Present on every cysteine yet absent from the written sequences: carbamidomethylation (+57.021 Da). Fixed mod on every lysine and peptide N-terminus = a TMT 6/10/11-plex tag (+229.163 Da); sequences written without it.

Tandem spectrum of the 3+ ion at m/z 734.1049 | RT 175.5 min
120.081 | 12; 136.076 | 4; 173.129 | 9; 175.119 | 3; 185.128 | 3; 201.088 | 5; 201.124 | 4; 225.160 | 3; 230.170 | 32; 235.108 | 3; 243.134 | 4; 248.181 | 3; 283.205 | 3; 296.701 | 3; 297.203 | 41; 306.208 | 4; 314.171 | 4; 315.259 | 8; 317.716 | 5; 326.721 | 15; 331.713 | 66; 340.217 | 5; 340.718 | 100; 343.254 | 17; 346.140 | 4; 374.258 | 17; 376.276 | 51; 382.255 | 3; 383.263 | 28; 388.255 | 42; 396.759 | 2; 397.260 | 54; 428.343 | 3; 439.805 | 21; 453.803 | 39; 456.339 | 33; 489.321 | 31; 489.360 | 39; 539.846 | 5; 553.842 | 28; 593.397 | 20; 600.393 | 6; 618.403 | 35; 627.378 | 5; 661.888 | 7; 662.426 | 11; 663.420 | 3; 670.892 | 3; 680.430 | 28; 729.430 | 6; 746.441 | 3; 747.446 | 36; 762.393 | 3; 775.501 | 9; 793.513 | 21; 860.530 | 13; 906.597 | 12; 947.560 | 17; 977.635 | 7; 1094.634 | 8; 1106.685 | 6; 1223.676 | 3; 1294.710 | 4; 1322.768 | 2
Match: IIHSLIAEFSLEELK
Match confidence: confident, 99%
Theoretical neutral mass: 2199.2921 Da; Matched intensity: 85%; Protein's organism: Homo sapiens; Neutral mass: 2199.293 Da; Order taken from the database: none
Annotation: 120.08 (F immonium), 173.13 (SL-28 internal), 185.13 (IA internal), 201.09 (AE internal), 201.12 (SL internal), 230.17 (whole tag), 235.11 (FS internal), 243.13 (LE internal), 297.20 (b3^2), 314.17 (IAE internal), 315.26 (a1), 331.71 (b4-18^2), 340.72 (b4^2), 343.25 (b1), 376.28 (y1), 388.26 (b5-18^2), 397.26 (b5^2), 428.34 (a2), 453.80 (b6^2), 456.34 (b2), 489.32 (b7^2), 489.36 (y2), 553.84 (b8^2), 593.40 (b3), 600.39 (y3-18), 618.40 (y3), 627.38 (b9^2), 661.89 (b10-18^2), 670.89 (b10^2), 680.43 (b4), 729.43 (y4-18), 747.45 (y4), 775.50 (b5-18), 793.51 (b5), 860.53 (y5), 906.60 (b6), 947.56 (y6), 977.64 (b7), 1094.63 (y7), 1106.69 (b8), 1223.68 (y8), 1294.71 (y9), 1322.77 (b10-18)

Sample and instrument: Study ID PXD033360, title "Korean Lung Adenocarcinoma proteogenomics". The sample is from Homo sapiens. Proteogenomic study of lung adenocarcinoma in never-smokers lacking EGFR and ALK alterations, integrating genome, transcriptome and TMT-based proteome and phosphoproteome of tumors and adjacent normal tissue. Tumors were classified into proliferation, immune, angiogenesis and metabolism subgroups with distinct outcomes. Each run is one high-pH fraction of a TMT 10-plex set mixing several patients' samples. Sample details: material: lung tissue; clinical group: never-smoker lung adenocarcinoma without EGFR or ALK alteration; extract: tryptic peptides, high-pH reversed-phase fraction, global proteome; fraction: 19. The digest was prepared with trypsin. Acquisition: HCD on Q Exactive.